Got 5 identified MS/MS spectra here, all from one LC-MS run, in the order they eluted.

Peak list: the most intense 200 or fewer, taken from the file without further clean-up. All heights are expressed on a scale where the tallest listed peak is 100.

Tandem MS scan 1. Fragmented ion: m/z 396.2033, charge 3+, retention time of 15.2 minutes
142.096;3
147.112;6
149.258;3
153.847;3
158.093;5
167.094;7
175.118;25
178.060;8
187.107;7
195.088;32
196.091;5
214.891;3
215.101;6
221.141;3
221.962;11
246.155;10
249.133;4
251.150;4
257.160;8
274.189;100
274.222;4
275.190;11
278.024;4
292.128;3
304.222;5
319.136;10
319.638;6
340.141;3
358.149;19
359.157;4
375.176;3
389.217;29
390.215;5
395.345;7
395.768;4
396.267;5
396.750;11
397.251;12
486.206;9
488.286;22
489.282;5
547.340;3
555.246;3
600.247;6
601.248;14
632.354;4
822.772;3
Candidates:
1. GHYQNVVDVR (99%)
Modifications: none; Matched intensity: 64%; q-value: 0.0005; Source protein: Semenogelin-2 (SEMG2, Q02383); Residues the ladder does not order: G1-H2
Assigned peaks: 158.093 is y1-NH3+ | 167.094 is a2+ | 175.118 is y1+ | 187.107 is int. VD-CO | 195.088 is b2+ | 196.091 is b2+ 13C | 215.101 is int. VD | 257.160 is y2-NH3+ | 274.189 is y2+ | 275.190 is y2+ 13C | 292.128 is int. YQ | 340.141 is b3-H2O+ | 358.149 is b3+ | 389.217 is y3+ | 486.206 is b4+ | 488.286 is y4+ | 600.247 is b5+

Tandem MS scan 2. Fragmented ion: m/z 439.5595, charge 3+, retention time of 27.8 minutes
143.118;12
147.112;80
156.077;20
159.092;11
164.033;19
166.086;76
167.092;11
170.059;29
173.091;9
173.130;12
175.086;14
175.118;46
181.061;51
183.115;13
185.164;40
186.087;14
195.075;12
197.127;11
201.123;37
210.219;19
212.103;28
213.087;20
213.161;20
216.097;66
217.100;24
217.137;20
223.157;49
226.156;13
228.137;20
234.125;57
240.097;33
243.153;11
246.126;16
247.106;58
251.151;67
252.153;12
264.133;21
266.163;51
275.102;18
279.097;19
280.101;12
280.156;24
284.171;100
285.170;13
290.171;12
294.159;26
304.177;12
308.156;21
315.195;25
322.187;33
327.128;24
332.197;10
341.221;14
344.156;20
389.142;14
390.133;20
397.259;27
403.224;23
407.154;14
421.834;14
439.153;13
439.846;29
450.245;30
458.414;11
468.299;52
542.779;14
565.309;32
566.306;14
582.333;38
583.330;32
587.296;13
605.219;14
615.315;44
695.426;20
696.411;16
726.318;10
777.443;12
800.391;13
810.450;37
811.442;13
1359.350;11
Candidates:
1. SQQYDLNALHK (99%)
Modifications: none; Matched intensity: 33%; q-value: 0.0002; Residues the ladder does not order: none
Assigned peaks: 147.112 is y1+ | 216.097 is b2+ | 217.100 is b2+ 13C | 266.163 is y2-H2O+ | 284.171 is y2+ | 322.187 is int. ALH | 327.128 is b3-NH3+ | 344.156 is b3+ | 397.259 is y3+ | 407.154 is int. QYD | 468.299 is y4+ | 542.779 is y9-NH3++ | 565.309 is y5-NH3+ | 582.333 is y5+ | 605.219 is b5-NH3+ | 615.315 is y10++ | 695.426 is y6+ | 810.450 is y7+

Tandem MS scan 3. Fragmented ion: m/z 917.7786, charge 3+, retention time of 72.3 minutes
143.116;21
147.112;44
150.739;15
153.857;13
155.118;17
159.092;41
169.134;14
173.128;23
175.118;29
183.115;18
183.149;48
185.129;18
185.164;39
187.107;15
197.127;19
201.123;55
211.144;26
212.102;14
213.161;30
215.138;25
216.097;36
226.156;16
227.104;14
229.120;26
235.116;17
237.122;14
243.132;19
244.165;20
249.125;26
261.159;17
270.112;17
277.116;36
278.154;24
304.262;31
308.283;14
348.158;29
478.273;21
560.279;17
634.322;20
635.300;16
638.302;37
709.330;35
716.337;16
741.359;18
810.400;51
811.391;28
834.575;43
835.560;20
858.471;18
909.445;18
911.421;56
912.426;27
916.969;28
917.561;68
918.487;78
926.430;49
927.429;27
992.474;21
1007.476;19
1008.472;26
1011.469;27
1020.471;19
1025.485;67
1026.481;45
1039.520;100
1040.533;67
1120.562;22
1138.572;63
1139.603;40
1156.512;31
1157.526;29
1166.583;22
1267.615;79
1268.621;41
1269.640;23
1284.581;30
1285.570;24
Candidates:
1. FEALAAHDALVELSGAMNTTAC[+57.0215]SLMK (99%)
Modifications: carbamidomethylation on C22; Matched intensity: 53%; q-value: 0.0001; Source protein: Fumarate hydratase, mitochondrial (FH, P07954); Residues the ladder does not order: F1-E2, L4-A9, L13-S14, G15-A16, S23-L24
Assigned peaks: 147.112 is y1+ | 173.128 is int. LS-CO | 185.129 is int. AL | 185.164 is int. LV-CO | 201.123 is int. LS | 213.161 is int. LV | 215.138 is int. EL-CO | 216.097 is int. NT | 229.120 is int. VE | 243.132 is int. EL | 249.125 is a2+ | 277.116 is b2+ | 278.154 is y2+ | 348.158 is b3+ | 478.273 is y4+ | 634.322 is b12++ | 638.302 is y5+ | 709.330 is y6+ | 810.400 is y7+ | 911.421 is y8+ | 912.426 is y8+ 13C | 926.430 is b9+ | 927.429 is b9+ 13C | 1007.476 is y9-H2O+ | 1025.485 is y9+ | 1026.481 is y9+ 13C | 1039.520 is b10+ | 1120.562 is b11-H2O+ | 1138.572 is b11+ | 1156.512 is y10+ | 1267.615 is b12+ | 1268.621 is b12+ 13C | 1284.581 is y12+

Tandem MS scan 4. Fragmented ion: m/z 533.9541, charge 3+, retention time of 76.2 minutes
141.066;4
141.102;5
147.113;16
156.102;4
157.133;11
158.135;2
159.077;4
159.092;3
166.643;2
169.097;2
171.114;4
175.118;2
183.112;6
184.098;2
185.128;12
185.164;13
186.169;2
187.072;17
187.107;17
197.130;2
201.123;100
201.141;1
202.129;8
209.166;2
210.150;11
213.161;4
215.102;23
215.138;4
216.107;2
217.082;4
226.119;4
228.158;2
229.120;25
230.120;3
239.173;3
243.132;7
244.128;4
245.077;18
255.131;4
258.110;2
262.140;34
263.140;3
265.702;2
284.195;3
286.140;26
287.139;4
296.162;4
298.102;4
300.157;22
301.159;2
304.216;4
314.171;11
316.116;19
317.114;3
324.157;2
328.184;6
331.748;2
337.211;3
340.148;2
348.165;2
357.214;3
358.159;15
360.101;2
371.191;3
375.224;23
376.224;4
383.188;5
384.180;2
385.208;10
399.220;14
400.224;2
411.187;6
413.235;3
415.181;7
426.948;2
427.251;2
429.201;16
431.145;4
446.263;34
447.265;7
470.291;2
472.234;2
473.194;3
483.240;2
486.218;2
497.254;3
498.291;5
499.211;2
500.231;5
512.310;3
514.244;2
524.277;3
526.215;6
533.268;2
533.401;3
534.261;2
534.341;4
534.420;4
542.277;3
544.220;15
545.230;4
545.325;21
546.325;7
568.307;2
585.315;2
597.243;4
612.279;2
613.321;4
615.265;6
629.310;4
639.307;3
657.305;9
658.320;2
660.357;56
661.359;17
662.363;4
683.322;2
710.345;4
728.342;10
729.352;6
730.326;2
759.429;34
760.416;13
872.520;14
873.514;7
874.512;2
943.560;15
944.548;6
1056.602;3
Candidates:
1. DLADELALVDVALDK (99%)
Modifications: none; Matched intensity: 75%; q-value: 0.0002; Source protein: L-lactate dehydrogenase C chain (LDHC, P07864); Residues the ladder does not order: D1-L2
Assigned peaks: 147.113 is y1+ | 157.133 is int. LA-CO | 158.135 is int. LA-CO 13C | 159.077 is int. AD-CO | 171.114 is int. VA | 185.128 is int. LA | 185.164 is int. LV-CO | 186.169 is int. LV-CO 13C | 187.072 is int. AD | 187.107 is int. VD-CO | 201.123 is a2+ | 202.129 is a2+ 13C | 213.161 is int. LV | 215.102 is int. VD | 215.138 is int. EL-CO | 216.107 is int. VD 13C | 217.082 is int. DE-CO | 229.120 is b2+ | 243.132 is int. EL | 244.128 is y2-H2O+ | 245.077 is int. DE | 262.140 is y2+ | 284.195 is int. ALV | 286.140 is int. DVA | 296.162 is int. ELA-H2O | 298.102 is int. ADE-H2O | 300.157 is b3+ | 301.159 is b3+ 13C | 314.171 is int. ELA | 316.116 is int. ADE | 328.184 is int. LVD | 340.148 is int. DEL-H2O | 357.214 is y3-H2O+ | 358.159 is int. DEL | 375.224 is y3+ | 376.224 is y3+ 13C | 385.208 is int. VDVA | 415.181 is b4+ | 429.201 is int. LADE | 446.263 is y4+ | 447.265 is y4+ 13C | 526.215 is b5-H2O+ | 544.220 is b5+ | 545.325 is y5+ | 546.325 is y5+ 13C | 629.310 is a6+ | 639.307 is b6-H2O+ | 657.305 is b6+ | 660.357 is y6+ | 661.359 is y6+ 13C | 662.363 is y6+ 13C2 | 710.345 is b7-H2O+ | 728.342 is b7+ | 759.429 is y7+ | 872.520 is y8+ | 943.560 is y9+

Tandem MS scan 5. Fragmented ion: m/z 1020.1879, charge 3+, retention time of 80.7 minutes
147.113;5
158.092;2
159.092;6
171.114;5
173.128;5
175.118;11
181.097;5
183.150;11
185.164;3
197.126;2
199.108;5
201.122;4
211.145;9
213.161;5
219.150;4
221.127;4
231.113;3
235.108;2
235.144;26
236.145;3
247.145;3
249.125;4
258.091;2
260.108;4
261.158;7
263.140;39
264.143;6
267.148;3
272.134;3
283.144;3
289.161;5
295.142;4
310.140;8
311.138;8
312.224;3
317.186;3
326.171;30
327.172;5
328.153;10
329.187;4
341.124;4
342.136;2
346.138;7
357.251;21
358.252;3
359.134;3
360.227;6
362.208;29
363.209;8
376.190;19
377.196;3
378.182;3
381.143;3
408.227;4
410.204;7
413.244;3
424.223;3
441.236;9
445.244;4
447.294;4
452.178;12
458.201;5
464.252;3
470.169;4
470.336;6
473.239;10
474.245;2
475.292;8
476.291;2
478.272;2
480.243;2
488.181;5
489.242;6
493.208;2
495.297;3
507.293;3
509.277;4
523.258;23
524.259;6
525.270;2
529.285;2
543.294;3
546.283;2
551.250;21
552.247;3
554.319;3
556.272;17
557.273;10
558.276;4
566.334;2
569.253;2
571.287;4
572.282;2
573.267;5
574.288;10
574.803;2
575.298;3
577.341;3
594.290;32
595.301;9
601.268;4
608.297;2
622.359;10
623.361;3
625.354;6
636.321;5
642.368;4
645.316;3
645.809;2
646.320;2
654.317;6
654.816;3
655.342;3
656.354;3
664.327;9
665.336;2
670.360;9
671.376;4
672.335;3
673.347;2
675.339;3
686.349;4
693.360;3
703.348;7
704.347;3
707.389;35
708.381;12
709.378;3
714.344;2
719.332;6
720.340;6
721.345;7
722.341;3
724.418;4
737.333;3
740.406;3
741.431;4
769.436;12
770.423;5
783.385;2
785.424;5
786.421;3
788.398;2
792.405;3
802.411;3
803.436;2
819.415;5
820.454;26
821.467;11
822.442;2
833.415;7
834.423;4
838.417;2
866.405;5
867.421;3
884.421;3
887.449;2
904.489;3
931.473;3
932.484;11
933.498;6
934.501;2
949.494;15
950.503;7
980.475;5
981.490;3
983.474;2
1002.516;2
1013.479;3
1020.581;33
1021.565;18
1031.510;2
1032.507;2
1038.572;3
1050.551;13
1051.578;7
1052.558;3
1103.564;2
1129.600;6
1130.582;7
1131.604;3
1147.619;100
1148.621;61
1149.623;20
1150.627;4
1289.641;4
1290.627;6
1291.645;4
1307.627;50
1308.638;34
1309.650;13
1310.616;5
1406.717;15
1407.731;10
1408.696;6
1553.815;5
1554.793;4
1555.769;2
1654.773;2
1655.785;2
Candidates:
1. YVVLFFYPLDFTFVC[+57.0215]PTEIIAFSNR (99%)
Modifications: carbamidomethylation on C15; Matched intensity: 62%; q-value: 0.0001; Source protein: Peroxiredoxin-2 (PRDX2, P32119); Residues the ladder does not order: Y1-V2, P8-F13
Assigned peaks: 158.092 is y1-NH3+ | 171.114 is int. PT-CO | 175.118 is y1+ | 181.097 is int. PT-H2O | 183.150 is int. PL-CO | 185.164 is int. VL-CO | 199.108 is int. PT | 211.145 is int. PL | 213.161 is int. VL | 219.150 is int. FV-CO | 235.108 is int. FS | 235.144 is a2+ | 236.145 is a2+ 13C | 247.145 is int. FV | 258.091 is int. C[+57.0215]P | 261.158 is int. LF | 263.140 is b2+ | 264.143 is b2+ 13C | 267.148 is int. FF-CO | 272.134 is y2-NH3+ | 283.144 is int. FY-CO | 289.161 is y2+ | 295.142 is int. FF | 311.138 is int. FY | 312.224 is int. VVL | 326.171 is int. PLD | 327.172 is int. PLD 13C | 341.124 is int. C[+57.0215]PT-H2O | 359.134 is int. C[+57.0215]PT | 360.227 is int. VLF | 362.208 is b3+ | 363.209 is b3+ 13C | 376.190 is y3+ | 377.196 is y3+ 13C | 408.227 is int. LFF | 441.236 is int. PTEI | 447.294 is a4+ | 458.201 is int. VC[+57.0215]PT | 473.239 is int. PLDF | 474.245 is int. PLDF 13C | 475.292 is b4+ | 476.291 is b4+ 13C | 488.181 is int. C[+57.0215]PTE | 507.293 is int. VLFF | 523.258 is y4+ | 524.259 is y4+ 13C | 554.319 is int. PTEII | 571.287 is int. LFFY | 574.288 is int. PLDFT | 594.290 is y5+ | 622.359 is b5+ | 623.361 is b5+ 13C | 625.354 is int. PTEIIA | 645.316 is y11-H2O++ | 645.809 is y11-NH3++ | 654.317 is y11++ | 654.816 is y11++ 13C | 707.389 is y6+ | 741.431 is a6+ | 769.436 is b6+ | 803.436 is y7-NH3+ | 819.415 is y14-NH3++ | 820.454 is y7+ | 904.489 is a7+ | 932.484 is b7+ | 949.494 is y8+ | 950.503 is y8+ 13C | 1050.551 is y9+ | 1129.600 is y10-H2O+ | 1130.582 is y10-NH3+ | 1147.619 is y10+ | 1148.621 is y10+ 13C | 1149.623 is y10+ 13C2 | 1150.627 is y10+ 13C3 | 1289.641 is y11-H2O+ | 1290.627 is y11-NH3+ | 1307.627 is y11+ | 1308.638 is y11+ 13C | 1309.650 is y11+ 13C2 | 1406.717 is y12+ | 1407.731 is y12+ 13C

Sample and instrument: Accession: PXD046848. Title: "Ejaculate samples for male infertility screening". Species: Homo sapiens. Conditions of this sample: material: seminal plasma; clinical group: healthy normozoospermic fertile. Protease: trypsin. Mass spectrometer used: Q Exactive HF.